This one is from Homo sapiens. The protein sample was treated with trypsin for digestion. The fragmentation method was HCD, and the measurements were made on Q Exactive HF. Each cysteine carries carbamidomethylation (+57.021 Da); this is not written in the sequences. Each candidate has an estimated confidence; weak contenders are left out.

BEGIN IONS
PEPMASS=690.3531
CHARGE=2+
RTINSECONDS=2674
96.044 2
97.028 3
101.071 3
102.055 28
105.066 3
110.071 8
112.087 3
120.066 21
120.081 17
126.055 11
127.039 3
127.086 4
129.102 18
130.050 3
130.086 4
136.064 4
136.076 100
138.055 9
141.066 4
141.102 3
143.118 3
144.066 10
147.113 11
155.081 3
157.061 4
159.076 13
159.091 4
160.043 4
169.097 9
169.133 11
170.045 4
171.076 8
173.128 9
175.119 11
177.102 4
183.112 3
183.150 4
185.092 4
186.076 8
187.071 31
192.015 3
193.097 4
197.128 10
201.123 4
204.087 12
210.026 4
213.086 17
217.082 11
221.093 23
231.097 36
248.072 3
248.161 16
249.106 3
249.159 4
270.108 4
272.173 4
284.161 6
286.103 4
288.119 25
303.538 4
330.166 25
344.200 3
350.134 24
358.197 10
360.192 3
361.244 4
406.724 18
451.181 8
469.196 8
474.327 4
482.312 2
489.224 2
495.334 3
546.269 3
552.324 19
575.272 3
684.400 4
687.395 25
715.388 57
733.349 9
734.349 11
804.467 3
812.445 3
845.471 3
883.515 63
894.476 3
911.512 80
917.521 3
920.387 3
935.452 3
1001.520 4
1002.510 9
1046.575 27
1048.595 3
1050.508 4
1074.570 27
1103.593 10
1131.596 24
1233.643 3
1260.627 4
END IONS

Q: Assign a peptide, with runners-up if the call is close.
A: RPALNYPVYGET (high)

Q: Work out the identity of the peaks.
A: 102.055 (y1-H2O), 112.087 (immonium R-NH3), 120.066 (y1), 136.076 (immonium Y), 141.102 (PA-CO internal), 159.076 (GE-CO internal), 169.097 (PA internal), 169.133 (PV-CO internal), 187.071 (GE internal), 193.097 (YG-CO internal), 197.128 (PV internal), 221.093 (YG internal), 231.097 (y2-H2O), 249.106 (y2), 288.119 (y3-H2O), 350.134 (YGE internal), 358.197 (b6^2), 360.192 (YPV internal), 406.724 (b7^2), 451.181 (y4-H2O), 469.196 (y4), 552.324 (b5), 687.395 (a6), 715.388 (b6), 812.445 (b7), 883.515 (a8), 894.476 (b8-NH3), 911.512 (b8), 1046.575 (a9), 1074.570 (b9), 1103.593 (a10), 1131.596 (b10), 1260.627 (b11)

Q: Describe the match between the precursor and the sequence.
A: The calculated m/z is 690.3513, so the error is +2.6 ppm.